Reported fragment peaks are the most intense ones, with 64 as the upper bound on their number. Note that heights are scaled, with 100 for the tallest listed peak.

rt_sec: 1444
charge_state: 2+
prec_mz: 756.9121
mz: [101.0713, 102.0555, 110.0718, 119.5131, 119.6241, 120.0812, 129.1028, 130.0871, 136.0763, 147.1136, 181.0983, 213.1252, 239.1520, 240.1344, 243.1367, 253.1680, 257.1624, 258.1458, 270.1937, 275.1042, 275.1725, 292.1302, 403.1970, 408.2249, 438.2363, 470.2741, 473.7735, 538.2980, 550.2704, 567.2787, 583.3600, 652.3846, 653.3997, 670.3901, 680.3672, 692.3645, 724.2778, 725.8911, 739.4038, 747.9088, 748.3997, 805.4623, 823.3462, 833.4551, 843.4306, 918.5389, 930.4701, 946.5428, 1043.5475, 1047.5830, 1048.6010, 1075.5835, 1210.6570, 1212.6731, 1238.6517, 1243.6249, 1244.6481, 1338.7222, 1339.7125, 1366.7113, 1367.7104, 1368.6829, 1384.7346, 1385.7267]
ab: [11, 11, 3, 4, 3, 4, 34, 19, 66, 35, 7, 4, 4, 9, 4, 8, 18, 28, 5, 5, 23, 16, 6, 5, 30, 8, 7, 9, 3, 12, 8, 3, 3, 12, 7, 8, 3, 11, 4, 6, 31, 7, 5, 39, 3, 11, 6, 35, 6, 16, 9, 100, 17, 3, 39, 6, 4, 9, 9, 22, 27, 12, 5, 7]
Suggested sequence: LRAELSYLEYQK
Estimated probability: 0.99
Mass error: +7.4 ppm
Explained intensity: 83%
Backbone bonds with an ion: 9 of 11
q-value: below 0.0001
Precursor neutral mass: 1511.810 Da
Order not fixed by the main ion series: L1-R2, A3-E4
Ions assigned: 101.0713 is imm Q; 102.0555 is imm E; 129.1028 is y1-H2O; 130.0871 is y1-NH3; 136.0763 is imm Y; 147.1136 is y1; 243.1367 is internal EL; 253.1680 is b2-NH3; 257.1624 is y2-H2O; 258.1458 is y2-NH3; 270.1937 is b2; 275.1725 is y2; 292.1302 is internal YQ; 408.2249 is b7-H2O²⁺; 438.2363 is y3; 470.2741 is b4; 473.7735 is b8²⁺; 538.2980 is b9²⁺; 567.2787 is y4; 583.3600 is b5; 652.3846 is b6-H2O; 670.3901 is b6; 680.3672 is y5; 747.9088 is precursor-H2O²⁺; 748.3997 is precursor-NH3²⁺; 805.4623 is a7; 833.4551 is b7; 843.4306 is y6; 930.4701 is y7; 946.5428 is b8; 1043.5475 is y8; 1047.5830 is a9; 1075.5835 is b9; 1210.6570 is a10; 1238.6517 is b10; 1243.6249 is y10; 1366.7113 is b11; 1367.7104 is b11 iso1

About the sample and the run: Recorded for this sample: material: cells; genotype: wild type; treatment: electron donor: ethanol; dose: 20 mM; medium: sulfate basal medium with cobalt and vitamin B12; time: mid-exponential phase. Protease for the digest: trypsin. Note that the data were acquired on Orbitrap Exploris 480 with HCD fragmentation.